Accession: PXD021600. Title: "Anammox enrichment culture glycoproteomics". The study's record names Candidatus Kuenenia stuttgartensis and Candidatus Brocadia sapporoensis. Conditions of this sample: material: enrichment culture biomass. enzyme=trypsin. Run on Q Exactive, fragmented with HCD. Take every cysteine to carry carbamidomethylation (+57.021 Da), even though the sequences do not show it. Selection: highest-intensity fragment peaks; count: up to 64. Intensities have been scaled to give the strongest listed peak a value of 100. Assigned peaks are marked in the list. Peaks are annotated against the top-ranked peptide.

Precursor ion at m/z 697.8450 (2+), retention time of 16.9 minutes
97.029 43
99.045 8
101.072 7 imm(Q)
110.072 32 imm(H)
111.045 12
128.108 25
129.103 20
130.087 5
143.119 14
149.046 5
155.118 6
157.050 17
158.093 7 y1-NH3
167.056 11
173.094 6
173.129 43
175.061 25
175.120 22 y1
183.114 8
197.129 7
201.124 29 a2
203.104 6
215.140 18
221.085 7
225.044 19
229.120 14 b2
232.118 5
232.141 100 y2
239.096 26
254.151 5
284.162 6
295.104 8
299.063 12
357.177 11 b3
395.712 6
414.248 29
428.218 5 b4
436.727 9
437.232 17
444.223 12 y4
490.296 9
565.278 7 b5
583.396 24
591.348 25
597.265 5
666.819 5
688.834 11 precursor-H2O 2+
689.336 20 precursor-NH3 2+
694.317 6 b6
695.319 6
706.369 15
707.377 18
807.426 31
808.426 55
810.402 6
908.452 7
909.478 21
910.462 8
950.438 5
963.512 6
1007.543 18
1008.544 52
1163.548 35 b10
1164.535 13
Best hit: (fo)-TVQAHETRPDGR
Confidence in the match: likely
Not ruled out: T(fo)VQAHETRPDGR [long shot]
Localization is not certain.
Neutral mass: 1393.675 Da